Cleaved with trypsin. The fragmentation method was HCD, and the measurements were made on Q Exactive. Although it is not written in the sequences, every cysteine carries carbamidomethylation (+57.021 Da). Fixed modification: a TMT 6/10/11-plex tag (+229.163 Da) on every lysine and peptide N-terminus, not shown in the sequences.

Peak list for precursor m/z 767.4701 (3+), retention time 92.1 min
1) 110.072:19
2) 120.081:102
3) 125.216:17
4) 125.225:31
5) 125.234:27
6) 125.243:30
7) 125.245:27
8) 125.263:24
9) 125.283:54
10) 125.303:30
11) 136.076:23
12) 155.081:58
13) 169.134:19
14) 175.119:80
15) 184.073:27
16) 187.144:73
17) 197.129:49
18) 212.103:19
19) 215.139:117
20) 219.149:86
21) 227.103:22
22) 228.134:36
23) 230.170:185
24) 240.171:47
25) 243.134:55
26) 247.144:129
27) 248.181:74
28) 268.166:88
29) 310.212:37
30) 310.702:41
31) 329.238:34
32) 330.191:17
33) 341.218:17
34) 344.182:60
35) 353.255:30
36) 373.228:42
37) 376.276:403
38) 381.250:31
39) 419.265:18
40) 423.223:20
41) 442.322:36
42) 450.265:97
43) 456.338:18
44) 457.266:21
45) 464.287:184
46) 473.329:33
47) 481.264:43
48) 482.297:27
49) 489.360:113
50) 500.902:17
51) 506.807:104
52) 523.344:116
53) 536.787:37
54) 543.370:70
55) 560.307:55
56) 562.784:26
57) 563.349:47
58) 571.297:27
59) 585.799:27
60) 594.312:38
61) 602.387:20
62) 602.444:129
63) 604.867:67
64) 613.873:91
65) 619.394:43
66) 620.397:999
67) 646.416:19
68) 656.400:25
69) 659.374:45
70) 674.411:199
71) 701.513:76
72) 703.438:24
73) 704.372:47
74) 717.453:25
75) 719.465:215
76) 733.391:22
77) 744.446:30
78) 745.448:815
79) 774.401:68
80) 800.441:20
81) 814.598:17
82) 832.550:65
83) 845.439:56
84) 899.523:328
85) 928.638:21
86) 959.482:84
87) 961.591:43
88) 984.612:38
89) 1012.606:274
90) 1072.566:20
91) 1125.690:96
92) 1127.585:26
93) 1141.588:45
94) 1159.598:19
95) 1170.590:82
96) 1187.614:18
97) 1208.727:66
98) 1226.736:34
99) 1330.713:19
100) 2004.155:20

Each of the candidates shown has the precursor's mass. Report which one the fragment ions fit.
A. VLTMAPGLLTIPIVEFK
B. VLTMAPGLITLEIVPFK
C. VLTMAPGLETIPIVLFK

B, that is, VLTMAPGLITLEIVPFK.

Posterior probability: 90%
Fragment annotation: 376.276 = y(1), 523.344 = y(2), 620.397 = y(3), 310.702 = y(3)²⁺, 719.465 = y(4), 832.550 = y(5), 961.591 = y(6), 329.238 = b(1), 442.322 = b(2), 543.370 = b(3), 674.411 = b(4), 745.448 = b(5), 899.523 = b(7), 1012.606 = b(8), 1125.690 = b(9), 1226.736 = b(10), 602.387 = y(3)-H2O, 656.400 = b(4)-H2O, 1208.727 = b(10)-H2O, 646.416 = a(4), 717.453 = a(5), 984.612 = a(8), 155.081 = internal PG, 169.134 = internal VP-CO, 187.144 = internal LT-CO, 197.129 = internal VP, 215.139 = internal LT, 243.134 = internal LE, 268.166 = internal PGL, 310.212 = internal IVP, 344.182 = internal TLE, 381.250 = internal PGLI, 457.266 = internal ITLE, 482.297 = internal PGLIT, 120.081 = imm(F), 230.170 = whole tag